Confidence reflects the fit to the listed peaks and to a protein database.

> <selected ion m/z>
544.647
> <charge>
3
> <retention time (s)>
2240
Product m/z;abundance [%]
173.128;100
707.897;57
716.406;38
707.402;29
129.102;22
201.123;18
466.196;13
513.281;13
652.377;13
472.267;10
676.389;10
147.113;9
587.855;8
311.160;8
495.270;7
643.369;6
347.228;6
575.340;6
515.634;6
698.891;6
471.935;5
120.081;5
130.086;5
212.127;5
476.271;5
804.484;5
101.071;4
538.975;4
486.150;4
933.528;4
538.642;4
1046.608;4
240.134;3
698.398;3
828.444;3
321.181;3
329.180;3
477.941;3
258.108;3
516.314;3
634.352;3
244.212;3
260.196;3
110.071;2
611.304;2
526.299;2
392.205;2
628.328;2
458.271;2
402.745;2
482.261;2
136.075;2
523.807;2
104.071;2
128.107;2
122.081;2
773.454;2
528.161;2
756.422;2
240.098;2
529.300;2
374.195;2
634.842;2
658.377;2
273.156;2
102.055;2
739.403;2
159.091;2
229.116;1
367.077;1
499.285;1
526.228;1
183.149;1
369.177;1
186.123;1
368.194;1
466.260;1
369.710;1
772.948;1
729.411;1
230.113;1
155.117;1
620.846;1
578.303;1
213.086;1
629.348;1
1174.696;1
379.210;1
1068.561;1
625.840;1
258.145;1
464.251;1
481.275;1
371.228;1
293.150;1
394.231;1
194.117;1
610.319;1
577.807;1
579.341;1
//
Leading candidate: SIQEKLEKTVESLK
Est. probability: 0.99
Chemical formula: C71H126N18O25 | Calculated mass: 1630.9142 Da | Intensity explained: 73% | Cleavages seen: 13 of 13 | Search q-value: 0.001 | Stretches of unproven order: none
Fragment annotation:
101.071: Q immonium
102.055: E immonium
129.102: y1-H2O
130.086: y1-NH3
147.113: y1
173.128: a2
201.123: b2
229.116: int. VE
230.113: int. QE-CO
240.098: int. QE-H2O
240.134: int. EK-H2O
258.108: int. QE
258.145: int. EK
260.196: y2
329.180: b3
347.228: y3
371.228: int. EKL
394.231: y7-NH3++
402.745: y7++
476.271: y4
477.941: y12+++
499.285: int. IQEK
515.634: y13+++
523.807: y9++
529.300: b9++
538.642: precursor-H2O+++
538.975: precursor-NH3+++
575.340: y5
579.341: y10-NH3++
587.855: y10++
634.352: b11-H2O++
634.842: b11-NH3++
643.369: y11-H2O++
652.377: y11++
658.377: y6-H2O
676.389: y6
707.402: y12-H2O++
707.897: y12-NH3++
716.406: y12++
772.948: y13++
773.454: y13++ 13C
804.484: y7
828.444: b7
933.528: y8
1046.608: y9
1174.696: y10

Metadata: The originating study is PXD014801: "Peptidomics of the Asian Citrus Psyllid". The analysed material came from Diaphorina citri. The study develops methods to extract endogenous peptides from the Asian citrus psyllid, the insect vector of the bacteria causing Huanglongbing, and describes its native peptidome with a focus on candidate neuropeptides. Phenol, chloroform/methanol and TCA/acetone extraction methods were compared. The peptides went into the measurement without being digested by a protease. For these measurements the instrument was Orbitrap Fusion Lumos.